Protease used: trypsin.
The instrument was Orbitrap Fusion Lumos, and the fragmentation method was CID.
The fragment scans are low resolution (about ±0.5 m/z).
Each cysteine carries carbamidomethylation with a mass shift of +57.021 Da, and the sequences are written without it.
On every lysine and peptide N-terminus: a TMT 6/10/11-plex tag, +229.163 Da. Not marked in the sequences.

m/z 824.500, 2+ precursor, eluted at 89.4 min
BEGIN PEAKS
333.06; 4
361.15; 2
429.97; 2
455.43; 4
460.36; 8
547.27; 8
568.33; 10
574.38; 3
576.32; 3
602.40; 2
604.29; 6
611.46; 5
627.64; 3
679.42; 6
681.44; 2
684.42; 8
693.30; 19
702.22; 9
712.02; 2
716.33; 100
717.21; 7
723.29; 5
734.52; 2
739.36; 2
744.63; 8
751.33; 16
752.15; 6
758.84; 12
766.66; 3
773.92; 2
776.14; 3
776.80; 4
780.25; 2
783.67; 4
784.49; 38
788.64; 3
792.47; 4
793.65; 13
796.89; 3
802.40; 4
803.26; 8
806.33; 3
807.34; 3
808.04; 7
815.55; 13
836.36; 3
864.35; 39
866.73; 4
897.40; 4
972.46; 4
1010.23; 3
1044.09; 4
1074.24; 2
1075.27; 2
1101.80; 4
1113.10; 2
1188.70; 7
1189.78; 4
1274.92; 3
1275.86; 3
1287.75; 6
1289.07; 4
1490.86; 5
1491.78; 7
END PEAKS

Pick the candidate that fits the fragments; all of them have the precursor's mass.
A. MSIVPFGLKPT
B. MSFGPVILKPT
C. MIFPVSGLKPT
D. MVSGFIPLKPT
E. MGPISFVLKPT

Choice D (MVSGFIPLKPT). Count of matched b and y ions: 6 for A, 5 for B, 6 for C, 14 for D and 5 for E.

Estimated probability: 0.99
Fragment assignments: 574.38 (y3) | 784.49 (y5) | 1101.80 (y8) | 1188.70 (y9) | 1287.75 (y10) | 361.15 (b1) | 460.36 (b2) | 547.27 (b3) | 604.29 (b4) | 751.33 (b5) | 864.35 (b6) | 716.33 (b9(2+)) | 576.32 (a4) | 815.55 (prec-18(2+)) | 752.15 (b5 isotope) | 1189.78 (y9 isotope)